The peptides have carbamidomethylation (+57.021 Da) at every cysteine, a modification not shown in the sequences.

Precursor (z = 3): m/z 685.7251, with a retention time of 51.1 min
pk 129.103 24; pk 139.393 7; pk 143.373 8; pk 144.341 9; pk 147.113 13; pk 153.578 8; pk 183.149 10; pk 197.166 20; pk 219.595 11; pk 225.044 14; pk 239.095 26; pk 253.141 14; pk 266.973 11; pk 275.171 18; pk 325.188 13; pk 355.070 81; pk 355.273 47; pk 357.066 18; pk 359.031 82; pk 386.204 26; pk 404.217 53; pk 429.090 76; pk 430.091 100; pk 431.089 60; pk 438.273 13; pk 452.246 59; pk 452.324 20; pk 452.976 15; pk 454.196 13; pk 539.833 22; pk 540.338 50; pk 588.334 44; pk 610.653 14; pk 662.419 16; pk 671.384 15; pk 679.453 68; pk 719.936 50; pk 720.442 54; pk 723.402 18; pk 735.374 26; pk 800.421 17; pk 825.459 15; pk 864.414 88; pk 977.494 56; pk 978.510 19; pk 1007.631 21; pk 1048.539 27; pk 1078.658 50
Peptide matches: {"KLLPLNISQALEM[+15.9949]ALEQK": "99%"}
Modifications: oxidation on M13; Monoisotopic mass: 2054.1446 Da; Precursor mass error: +4.3 ppm; Source protein: Integrin beta-1-binding protein 2 (ITGB1BP2, Q9UKP3); Neutral mass: 2054.153 Da
Peak identities:
129.103: y1-H2O+
147.113: y1+
275.171: y2+
325.188: int PLN
355.273: b3+
386.204: y3-H2O+
404.217: y3+
438.273: int LPLN
452.324: b4+
539.833: b10++
588.334: y5+
662.419: b6-NH3+
679.453: b6+
735.374: y6+
800.421: y7-CH4SO+
864.414: y7+
977.494: y8+
1007.631: b9+
1048.539: y9+
1078.658: b10+

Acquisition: Origin (species): Homo sapiens. Precursors were fragmented using HCD.